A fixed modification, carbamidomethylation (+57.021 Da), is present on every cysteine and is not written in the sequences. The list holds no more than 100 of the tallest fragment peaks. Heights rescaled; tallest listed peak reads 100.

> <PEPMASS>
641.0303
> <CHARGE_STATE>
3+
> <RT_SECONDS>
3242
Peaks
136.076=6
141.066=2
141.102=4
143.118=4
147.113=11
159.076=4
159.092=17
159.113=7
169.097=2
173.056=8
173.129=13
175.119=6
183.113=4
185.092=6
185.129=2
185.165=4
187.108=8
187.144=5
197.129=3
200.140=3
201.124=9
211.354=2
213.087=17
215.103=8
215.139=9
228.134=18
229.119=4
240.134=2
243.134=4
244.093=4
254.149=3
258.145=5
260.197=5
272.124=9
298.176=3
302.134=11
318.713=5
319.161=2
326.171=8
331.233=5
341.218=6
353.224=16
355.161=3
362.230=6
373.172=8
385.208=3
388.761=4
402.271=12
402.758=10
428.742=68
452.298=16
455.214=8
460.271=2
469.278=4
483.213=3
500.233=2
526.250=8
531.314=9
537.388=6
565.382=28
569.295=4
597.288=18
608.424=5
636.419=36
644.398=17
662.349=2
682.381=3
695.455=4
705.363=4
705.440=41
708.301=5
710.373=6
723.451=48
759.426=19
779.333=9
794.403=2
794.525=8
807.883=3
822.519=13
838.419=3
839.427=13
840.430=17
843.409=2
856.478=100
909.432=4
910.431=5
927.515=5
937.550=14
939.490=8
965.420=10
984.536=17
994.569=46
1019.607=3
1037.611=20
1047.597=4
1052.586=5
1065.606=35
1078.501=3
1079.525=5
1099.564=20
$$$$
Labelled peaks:
147.11  y1+ +K
260.20  y2+ +L
331.23  y3+ +A
402.27  y4+ +A
531.31  y5+ +E
644.40  y6+ +I
759.43  y7+ +D
856.48  y8+ +P
428.74  y8++
927.52  y9+ +A
984.54  y10+ +G
1099.56  y11+ +D
452.30  b4+
565.38  b5+ +I
636.42  b6+ +A
318.71  b6++
723.45  b7+ +S
362.23  b7++
822.52  b8+ +V
937.55  b9+ +D
469.28  b9++
994.57  b10+ +G
1065.61  b11+ +A
705.44  b7-H2O+
402.76  b8-H2O++
460.27  b9-H2O++
1047.60  b11-H2O+
537.39  a5+
608.42  a6+
695.46  a7+
794.53  a8+
1037.61  a11+
141.07  internal AS-H2O
141.10  internal AP-CO
159.08  internal AS
159.11  internal SV-CO
169.10  internal AP
173.06  internal DG
185.09  internal PD-CO
185.13  internal IA
187.11  internal SV
201.12  internal DI-CO
213.09  internal PD
215.10  internal VD
215.14  internal IE-CO
229.12  internal DI
240.13  internal ASV-H2O
243.13  internal IE
244.09  internal DGA
258.15  internal ASV
272.12  internal VDG
302.13  internal SVD
326.17  internal PDI
373.17  internal ASVD
385.21  internal IEAA
455.21  internal PDIE
526.25  internal PDIEA
597.29  internal PDIEAA
Peptide matches:
1) (+26)-RGIVIASVDGAPDIEAALK (fairly high, 85%)
Mods: an acetaldehyde adduct on the N-terminus | Theoretical neutral mass: 1920.0680 Da | Matched intensity: 77% | Backbone bonds with an ion: 15 of 18 | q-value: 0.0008 | Source protein: ABC transporter (frcB, Q0K137) | Protein's organism: Cupriavidus necator | Order not shown by the fragments: R1-V4

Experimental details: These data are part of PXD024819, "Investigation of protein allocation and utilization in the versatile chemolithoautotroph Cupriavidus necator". Sample source (organism): Cupriavidus necator H16. Sample details: strain: H16 (DSM 428); genome: GCA_000009285.2; material: whole cells; setting: chemostat steady state; medium: minimal medium, ammonium limitation (fructose carbon source); dilution rate: 0.20 per hour. The protease used was trypsin. Spectra were acquired by HCD fragmentation; the instrument was Q Exactive HF.